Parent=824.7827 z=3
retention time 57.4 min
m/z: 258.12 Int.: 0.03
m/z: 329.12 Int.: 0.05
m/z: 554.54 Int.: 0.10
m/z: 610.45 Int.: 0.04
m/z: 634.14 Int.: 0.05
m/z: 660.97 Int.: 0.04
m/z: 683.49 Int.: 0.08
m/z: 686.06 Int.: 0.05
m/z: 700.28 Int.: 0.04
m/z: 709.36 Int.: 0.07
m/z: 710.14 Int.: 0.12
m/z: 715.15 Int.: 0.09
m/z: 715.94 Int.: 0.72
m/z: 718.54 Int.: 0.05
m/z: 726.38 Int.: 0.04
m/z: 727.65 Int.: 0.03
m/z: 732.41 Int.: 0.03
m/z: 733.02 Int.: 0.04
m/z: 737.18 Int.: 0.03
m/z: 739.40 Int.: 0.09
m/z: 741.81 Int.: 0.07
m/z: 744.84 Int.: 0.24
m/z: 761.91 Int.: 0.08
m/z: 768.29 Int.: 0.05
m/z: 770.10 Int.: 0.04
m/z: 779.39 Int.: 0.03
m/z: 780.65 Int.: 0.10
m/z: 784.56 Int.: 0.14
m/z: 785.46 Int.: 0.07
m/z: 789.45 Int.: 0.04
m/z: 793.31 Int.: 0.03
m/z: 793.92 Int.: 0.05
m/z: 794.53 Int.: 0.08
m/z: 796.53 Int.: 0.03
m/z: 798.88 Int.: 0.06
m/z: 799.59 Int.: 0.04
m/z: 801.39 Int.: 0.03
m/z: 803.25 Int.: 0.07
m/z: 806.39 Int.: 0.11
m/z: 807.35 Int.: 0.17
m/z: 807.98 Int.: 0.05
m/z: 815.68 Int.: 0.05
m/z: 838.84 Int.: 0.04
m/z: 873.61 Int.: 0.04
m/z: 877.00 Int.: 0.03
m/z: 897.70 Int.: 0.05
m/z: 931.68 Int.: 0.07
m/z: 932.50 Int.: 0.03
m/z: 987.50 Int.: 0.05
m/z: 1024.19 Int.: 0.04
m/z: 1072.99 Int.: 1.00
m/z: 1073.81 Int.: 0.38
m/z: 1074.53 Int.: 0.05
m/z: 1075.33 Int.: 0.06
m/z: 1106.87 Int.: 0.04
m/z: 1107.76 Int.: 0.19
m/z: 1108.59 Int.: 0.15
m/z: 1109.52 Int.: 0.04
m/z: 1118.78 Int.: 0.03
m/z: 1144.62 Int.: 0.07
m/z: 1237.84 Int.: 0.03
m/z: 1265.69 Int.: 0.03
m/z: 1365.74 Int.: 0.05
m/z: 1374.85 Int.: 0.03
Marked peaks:
y22++ 1072.99
y11 1107.76
y11 isotope 1108.59
y8 784.56
y11++ 554.54
y23+++ 739.40
b15++ 683.49
y16-H2O++ 794.53
y8 isotope 785.46
y19++ 931.68
y9 897.70
b4 329.12
y14++ 718.54
b15 1365.74
b19++ 873.61
y21++ 1024.19
b3 258.12
b9 796.53
Proposed sequence: GEAAPGQGQAAVKAEPLLGAPGELLK
Assignment confidence: 99%
Close rivals: n/a
PTMs: none
Elemental formula: C109H182N30O35
Theoretical neutral mass: 2471.3384 Da
Error: -4.9 ppm
Explained intensity: 39%
Bonds covered: 10 of 25
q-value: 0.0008
Protein match: Homeobox protein Hox-B9 (HOXB9, P17482)
Residues: 105-130
Measured neutral mass: 2471.326 Da
Residues whose order the peaks leave open: G1-A3, G6-Q7, G8-Q9, A10-V12, K13-E15, P16-L17, A20-K26

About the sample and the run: The specimen is from Homo sapiens. Protease for the digest: trypsin. Fragmentation was carried out by CID, with LTQ Orbitrap Velos as the instrument. Expect fragment mass errors of up to 0.5 m/z.